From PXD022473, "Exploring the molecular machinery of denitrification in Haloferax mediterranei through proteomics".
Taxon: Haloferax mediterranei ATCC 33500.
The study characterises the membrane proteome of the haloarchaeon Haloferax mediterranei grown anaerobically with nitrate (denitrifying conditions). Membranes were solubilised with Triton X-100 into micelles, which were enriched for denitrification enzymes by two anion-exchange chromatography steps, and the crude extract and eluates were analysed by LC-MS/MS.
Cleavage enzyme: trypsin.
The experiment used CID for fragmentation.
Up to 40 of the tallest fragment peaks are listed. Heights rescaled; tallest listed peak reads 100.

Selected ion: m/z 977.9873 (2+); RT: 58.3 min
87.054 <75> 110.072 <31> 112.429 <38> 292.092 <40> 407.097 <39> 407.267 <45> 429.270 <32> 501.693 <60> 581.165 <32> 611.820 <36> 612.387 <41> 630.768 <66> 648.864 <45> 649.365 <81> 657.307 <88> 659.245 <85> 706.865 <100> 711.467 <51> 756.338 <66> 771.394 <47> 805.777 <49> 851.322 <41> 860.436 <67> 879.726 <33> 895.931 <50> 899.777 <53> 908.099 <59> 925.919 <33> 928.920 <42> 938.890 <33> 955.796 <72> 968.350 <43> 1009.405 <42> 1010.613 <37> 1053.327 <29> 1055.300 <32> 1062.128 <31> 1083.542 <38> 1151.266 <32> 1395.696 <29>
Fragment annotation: 612.387 y5; 711.467 y6; 1010.613 y9; 648.864 y12^2; 659.245 b6; 611.820 y11-NH3^2
Proposed peptides:
  GLEDEDGNDIADVAIRPR (confidence 60%)